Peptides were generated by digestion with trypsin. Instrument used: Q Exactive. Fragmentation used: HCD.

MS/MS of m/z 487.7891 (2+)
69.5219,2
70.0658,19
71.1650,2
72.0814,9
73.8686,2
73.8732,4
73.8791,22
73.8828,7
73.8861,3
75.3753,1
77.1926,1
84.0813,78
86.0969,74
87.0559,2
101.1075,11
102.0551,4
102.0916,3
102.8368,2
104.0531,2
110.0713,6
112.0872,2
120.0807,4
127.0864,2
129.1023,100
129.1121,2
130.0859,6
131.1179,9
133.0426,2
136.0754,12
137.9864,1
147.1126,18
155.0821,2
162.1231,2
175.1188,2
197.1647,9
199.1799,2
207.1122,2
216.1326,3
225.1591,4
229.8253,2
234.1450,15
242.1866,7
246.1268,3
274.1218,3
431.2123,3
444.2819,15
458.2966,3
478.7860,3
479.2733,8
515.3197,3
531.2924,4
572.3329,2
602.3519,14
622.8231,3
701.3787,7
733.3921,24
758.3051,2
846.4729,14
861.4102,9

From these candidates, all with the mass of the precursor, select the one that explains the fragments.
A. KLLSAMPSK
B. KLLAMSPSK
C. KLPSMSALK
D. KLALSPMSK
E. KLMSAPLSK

Answer: E (KLMSAPLSK).

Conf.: 99%
Assignments: 70.0658 immonium P, 84.0813 immonium K-NH3, 86.0969 immonium L/I, 101.1075 a1, 104.0531 immonium M, 129.1023 y1-H2O, 130.0859 y1-NH3, 147.1126 y1, 216.1326 y2-H2O, 225.1591 b2-NH3, 234.1450 y2, 242.1866 b2, 444.2819 y4, 478.7860 precursor-H2O++, 479.2733 precursor-NH3++, 515.3197 y5, 531.2924 b5, 602.3519 y6, 733.3921 y7, 846.4729 y8